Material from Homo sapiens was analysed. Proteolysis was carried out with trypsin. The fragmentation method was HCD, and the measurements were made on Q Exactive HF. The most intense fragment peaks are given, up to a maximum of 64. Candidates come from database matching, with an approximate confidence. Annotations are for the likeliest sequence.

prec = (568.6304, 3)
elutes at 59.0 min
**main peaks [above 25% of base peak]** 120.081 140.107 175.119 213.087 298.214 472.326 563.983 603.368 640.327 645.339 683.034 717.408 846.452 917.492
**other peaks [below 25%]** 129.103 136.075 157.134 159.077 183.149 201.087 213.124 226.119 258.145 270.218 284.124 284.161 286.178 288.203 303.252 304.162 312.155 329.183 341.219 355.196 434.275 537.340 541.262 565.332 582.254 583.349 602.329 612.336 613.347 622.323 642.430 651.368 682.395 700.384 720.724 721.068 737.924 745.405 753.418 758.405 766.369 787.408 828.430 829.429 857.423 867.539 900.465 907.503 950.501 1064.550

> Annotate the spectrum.
175.119,y(1) +R
288.203,y(2) +L
472.326,y(3) +K[+56.0262]
603.368,y(4) +M
717.408,y(5) +N
846.452,y(6) +E
917.492,y(7) +A
1064.550,y(8) +F
159.077,b(2) +TG
258.145,b(3) +V
329.183,b(4) +A
541.262,b(6) +PD
640.327,b(7) +V
700.384,y(5)-NH3
829.429,y(6)-NH3
900.465,y(7)-NH3
622.323,b(7)-H2O
612.336,a(7)
201.087,internal AE
213.087,internal PD
270.218,internal K[+56.0262]L-CO
284.124,internal APD
298.214,internal K[+56.0262]L
312.155,internal PDV
120.081,imm. F

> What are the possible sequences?
1. TGVAPDVFAENMK[+56.0262]LR (probable, 90%)

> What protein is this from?
Hydroxymethylglutaryl-CoA synthase, cytoplasmic (HMGCS1, Q01581), residues 416 to 430.

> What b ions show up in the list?
b2, b3, b4, b6 and b7.

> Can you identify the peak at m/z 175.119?
The peak at m/z 175.119 comes from y(1), that is, the last residue (R), charge 1+.

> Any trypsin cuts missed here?
It has none.